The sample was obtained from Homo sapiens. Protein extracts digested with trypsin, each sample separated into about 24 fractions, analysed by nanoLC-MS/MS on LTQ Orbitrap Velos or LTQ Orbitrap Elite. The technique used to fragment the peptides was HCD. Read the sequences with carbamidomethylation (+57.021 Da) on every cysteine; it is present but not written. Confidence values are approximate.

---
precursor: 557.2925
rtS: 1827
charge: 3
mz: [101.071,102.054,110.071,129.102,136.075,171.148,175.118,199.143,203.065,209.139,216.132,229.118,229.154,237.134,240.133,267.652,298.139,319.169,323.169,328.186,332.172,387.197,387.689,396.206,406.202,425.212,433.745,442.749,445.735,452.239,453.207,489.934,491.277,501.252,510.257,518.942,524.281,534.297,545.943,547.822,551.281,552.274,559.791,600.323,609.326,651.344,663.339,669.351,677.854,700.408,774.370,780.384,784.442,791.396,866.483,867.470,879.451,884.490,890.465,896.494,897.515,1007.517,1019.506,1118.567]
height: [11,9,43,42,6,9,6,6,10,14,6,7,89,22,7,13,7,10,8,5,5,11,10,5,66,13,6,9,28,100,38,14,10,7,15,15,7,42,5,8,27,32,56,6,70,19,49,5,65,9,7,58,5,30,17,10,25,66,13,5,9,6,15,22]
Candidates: {"DSIHVVEVQEKSSGR": "90%"}
Molecular formula: C69H116N22O26
Monoisotopic mass: 1668.8431 Da
Error: +7.5 ppm
Backbone bonds with an ion: 13 of 14
Protein's organism: Homo sapiens
Observed mass: 1668.856 Da
Labelled peaks: 175.118 [y1], 319.169 [y3], 406.202 [y4], 534.297 [y5], 267.652 [y5++], 663.339 [y6], 332.172 [y6++], 791.396 [y7], 396.206 [y7++], 890.465 [y8], 445.735 [y8++], 1019.506 [y9], 510.257 [y9++], 1118.567 [y10], 559.791 [y10++], 609.326 [y11++], 677.854 [y12++], 452.239 [y12+++], 489.934 [y13+++], 518.942 [y14+++], 203.065 [b2], 453.207 [b4], 552.274 [b5], 651.344 [b6], 780.384 [b7], 879.451 [b8], 1007.517 [b9], 323.169 [y6-H2O++], 774.370 [y7-NH3], 387.197 [y7-H2O++], 387.689 [y7-NH3++], 501.252 [y9-H2O++], 600.323 [y11-H2O++], 298.139 [b3-H2O], 425.212 [a4], 524.281 [a5], 551.281 [parent-H2O+++], 171.148 [internal VV-CO], 199.143 [internal VV], 209.139 [internal HV-CO], 216.132 [internal KS], 229.118 [internal VE], 237.134 [internal HV], 328.186 [internal VVE], 101.071 [imm(Q)], 102.054 [imm(E)], 110.071 [imm(H)]